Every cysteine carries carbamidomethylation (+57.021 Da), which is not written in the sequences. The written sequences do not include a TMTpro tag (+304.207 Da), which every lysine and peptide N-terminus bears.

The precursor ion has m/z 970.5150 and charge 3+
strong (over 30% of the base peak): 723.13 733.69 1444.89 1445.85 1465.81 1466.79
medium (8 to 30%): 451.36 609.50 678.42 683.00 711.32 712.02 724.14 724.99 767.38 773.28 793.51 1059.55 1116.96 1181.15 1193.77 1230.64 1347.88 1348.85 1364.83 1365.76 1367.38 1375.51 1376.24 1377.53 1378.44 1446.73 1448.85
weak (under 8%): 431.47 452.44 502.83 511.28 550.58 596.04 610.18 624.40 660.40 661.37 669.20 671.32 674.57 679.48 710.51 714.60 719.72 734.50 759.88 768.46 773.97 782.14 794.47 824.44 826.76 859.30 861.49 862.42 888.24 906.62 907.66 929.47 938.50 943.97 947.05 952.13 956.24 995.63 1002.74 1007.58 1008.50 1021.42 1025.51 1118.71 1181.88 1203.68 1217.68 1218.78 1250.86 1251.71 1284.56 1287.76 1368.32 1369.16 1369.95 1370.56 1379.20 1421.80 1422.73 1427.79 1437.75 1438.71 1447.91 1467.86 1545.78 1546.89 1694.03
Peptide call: AAREECPVFTPPGGETLDQVK (confident, 99%)
Elemental formula: C115[13C]14H207N29[15N]4O40S; Monoisotopic mass: 2908.5250 Da; Precursor mass error: -0.6 ppm; Intensity explained: 57%; Bond coverage: 14 of 20; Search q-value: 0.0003; Taxon: Homo sapiens; Measured neutral mass: 2908.523 Da; Stretches of unproven order: A1-E5, P7-V8, G14-E15
Matched peaks: y1+ (451.36), y1+ 13C (452.44), b6++ (511.28), y2+ (550.58), b8++ (609.50), y10++ (674.57), y3+ (678.42), y3+ 13C (679.48), b9++ (683.00), y11++ (723.13), b10++ (733.69), b11++ (782.14), y4+ (793.51), y4+ 13C (794.47), b5+ (861.49), b5+ 13C (862.42), y5+ (906.62), y5+ 13C (907.66), b15++ (952.13), y6+ (1007.58), y6+ 13C (1008.50), b18++ (1116.96), y8+ (1193.77), b8+ (1217.68), b8+ 13C (1218.78), y9+ (1250.86), y9+ 13C (1251.71), y10+ (1347.88), y10+ 13C (1348.85), b9+ (1364.83), y11+ (1444.89), y11+ 13C (1445.85), b10+ (1465.81), b10+ 13C (1466.79)

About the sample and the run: Taxonomy: Homo sapiens. Sample conditions: strain: HEK293T; material: cell lysate, soluble fraction after heating; treatment: thermal gradient 42-62 °C (PISA); fraction: 2. Cleavage enzyme: trypsin. Run on Orbitrap Eclipse, fragmented with CID. Fragment masses are of low resolution, good to about 0.5 m/z.